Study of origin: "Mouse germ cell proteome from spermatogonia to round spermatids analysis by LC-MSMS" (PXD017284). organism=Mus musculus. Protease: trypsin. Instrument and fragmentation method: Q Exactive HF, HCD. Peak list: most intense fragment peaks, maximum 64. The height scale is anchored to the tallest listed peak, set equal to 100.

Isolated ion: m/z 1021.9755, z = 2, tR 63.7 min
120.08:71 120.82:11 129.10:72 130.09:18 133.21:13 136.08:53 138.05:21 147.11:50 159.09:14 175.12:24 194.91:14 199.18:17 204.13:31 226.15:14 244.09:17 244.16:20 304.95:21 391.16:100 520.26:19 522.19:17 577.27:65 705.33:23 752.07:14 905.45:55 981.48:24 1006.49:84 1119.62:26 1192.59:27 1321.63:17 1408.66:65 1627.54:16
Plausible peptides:
1) FDQMLSESVTSIQGGC[Carbamidomethyl]VGK (firm)
Modifications: carbamidomethylation on C16; Formula: C85H139N23O31S2; Calculated monoisotopic mass: 2041.9449 Da; Matched intensity: 71%; Cleavages seen: 12 of 18; Protein: BBSome complex member BBS7 (Bbs7, Q8K2G4); Protein positions: 281-299; Observed mass: 2041.936 Da; Stretches of unproven order: F1-Q3, S8-V9, S11-I12, G15-V17
Marked peaks: imm. F 120.08 | y(1)-H2O 129.10 | y(1)-NH3 130.09 | y(1) 147.11 | y(2) 204.13 | internal-DQ 244.09 | b(3) 391.16 | y(5) 520.26 | b(4) 522.19 | y(6) 577.27 | y(7) 705.33 | y(9) 905.45 | y(10) 1006.49 | y(12) 1192.59 | y(13) 1321.63 | y(14) 1408.66